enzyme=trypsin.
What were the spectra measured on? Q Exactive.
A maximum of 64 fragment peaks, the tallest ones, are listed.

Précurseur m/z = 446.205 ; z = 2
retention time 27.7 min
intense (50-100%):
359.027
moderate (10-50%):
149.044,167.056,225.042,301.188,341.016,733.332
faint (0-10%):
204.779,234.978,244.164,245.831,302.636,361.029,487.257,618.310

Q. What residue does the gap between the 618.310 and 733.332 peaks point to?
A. The distance between the peaks is 115.022, which fits the residue mass of aspartate (D), 115.027.

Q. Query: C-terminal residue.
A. K, lysine.

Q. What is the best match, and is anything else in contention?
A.
1. ASDMWGPK | 99%

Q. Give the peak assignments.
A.
m/z 244.164: y2
m/z 301.188: y3
m/z 487.257: y4
m/z 618.310: y5
m/z 733.332: y6